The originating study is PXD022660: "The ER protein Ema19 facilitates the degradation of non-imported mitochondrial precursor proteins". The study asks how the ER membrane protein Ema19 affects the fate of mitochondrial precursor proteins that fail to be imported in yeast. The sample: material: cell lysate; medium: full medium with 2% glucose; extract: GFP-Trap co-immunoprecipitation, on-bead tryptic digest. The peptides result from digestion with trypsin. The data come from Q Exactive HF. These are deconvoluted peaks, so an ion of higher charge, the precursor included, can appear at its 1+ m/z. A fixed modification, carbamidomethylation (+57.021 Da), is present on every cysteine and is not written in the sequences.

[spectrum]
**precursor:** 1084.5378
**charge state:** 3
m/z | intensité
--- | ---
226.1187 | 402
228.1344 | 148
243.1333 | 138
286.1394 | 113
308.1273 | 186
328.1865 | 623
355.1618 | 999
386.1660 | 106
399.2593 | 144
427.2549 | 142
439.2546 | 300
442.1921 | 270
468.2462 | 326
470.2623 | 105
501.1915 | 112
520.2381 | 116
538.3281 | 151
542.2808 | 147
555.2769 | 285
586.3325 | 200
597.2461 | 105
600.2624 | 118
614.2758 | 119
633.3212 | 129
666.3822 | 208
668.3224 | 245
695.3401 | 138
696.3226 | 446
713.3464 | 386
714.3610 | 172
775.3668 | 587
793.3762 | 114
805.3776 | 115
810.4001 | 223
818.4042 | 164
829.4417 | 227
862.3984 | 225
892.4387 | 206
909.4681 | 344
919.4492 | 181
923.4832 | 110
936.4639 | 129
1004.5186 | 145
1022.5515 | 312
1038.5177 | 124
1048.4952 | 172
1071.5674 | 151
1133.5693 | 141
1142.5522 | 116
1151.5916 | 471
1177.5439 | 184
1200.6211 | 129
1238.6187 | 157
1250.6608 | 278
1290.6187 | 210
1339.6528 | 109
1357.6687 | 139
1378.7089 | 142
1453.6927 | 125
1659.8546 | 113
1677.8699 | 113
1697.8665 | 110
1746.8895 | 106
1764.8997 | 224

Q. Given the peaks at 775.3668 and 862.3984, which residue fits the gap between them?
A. Taking the difference yields 87.0316, in agreement with serine (S), residue mass 87.0320.

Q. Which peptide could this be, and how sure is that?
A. VIDVDGNPVIEVQYLEETKTFSPQEISAM
Assignment confidence: 99%

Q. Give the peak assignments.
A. 355.1618 [PQE internal], 328.1865 [b3], 775.3668 [y7], 1151.5916 [b11], 696.3226 [b7-NH3], 226.1187 [PQ internal], 713.3464 [b7], 909.4681 [b9], 468.2462 [PQEI internal], 1022.5515 [b10], 439.2546 [PVIE internal], 555.2769 [PQEIS internal], 1250.6608 [b12], 442.1921 [SPQE internal], 862.3984 [y8], 810.4001 [b8], 666.3822 [PVIEVQ internal], 892.4387 [b9-NH3], 308.1273 [y3], 1238.6187 [y11], 228.1344 [VQ internal], 542.2808 [b5], 399.2593 [a4], 427.2549 [b4], 1378.7089 [b13], 243.1333 [IE internal], 695.3401 [b7-H2O], 520.2381 [EVQY internal], 793.3762 [b8-NH3], 1339.6528 [y12], 386.1660 [VDGN internal], 470.2623 [IEVQ internal]

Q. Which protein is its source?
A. Ribosome-associated molecular chaperone SSB2 (SSB2, P40150, Saccharomyces cerevisiae), residues 96 to 124; it is shared, with other genes numbering 1.

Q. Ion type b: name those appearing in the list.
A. b3, b4, b5, b7, b8, b9, b10, b11, b12 and b13.